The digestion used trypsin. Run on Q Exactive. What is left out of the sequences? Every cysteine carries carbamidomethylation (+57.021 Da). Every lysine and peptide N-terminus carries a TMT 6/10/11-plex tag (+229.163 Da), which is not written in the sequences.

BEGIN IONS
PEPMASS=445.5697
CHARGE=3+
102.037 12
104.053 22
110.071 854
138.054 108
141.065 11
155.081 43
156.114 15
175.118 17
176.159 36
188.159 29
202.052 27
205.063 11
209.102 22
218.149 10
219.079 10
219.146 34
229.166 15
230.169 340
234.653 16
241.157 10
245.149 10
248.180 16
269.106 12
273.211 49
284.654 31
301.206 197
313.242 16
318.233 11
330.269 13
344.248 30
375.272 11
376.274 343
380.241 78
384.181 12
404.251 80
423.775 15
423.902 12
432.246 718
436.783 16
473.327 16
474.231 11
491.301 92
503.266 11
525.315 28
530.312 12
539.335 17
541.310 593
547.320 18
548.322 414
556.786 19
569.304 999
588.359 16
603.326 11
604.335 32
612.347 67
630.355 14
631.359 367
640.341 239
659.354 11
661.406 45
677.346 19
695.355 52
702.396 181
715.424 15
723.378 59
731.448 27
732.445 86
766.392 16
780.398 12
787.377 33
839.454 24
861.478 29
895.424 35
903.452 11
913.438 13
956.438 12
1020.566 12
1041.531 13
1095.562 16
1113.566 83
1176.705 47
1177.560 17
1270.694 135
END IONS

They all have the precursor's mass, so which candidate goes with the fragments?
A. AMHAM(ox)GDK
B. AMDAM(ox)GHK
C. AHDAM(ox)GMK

Chosen: A (AMHAM(ox)GDK). Compare the matched b and y ions: 11 for A, 4 for B and 2 for C.

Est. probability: 0.99
Assigned peaks: 569.304 [b3], 110.071 [imm(H)], 432.246 [b2], 541.310 [a3], 548.322 [y3], 631.359 [y4-CH4SO], 376.274 [y1], 230.169 [whole tag], 640.341 [b4], 301.206 [b1], 702.396 [y5-CH4SO], 491.301 [y2], 404.251 [a2], 612.347 [a4], 723.378 [b5-CH4SO], 695.355 [y4], 273.211 [a1], 895.424 [b7-CH4SO], 787.377 [b5], 839.454 [y6-CH4SO], 104.053 [imm(M)], 209.102 [internal-HA], 677.346 [y4-H2O], 766.392 [y5], 780.398 [b6-CH4SO], 530.312 [y3-H2O], 269.106 [internal-MH], 205.063 [internal-M(ox)G], 903.452 [y6], 219.079 [internal-AM(ox)]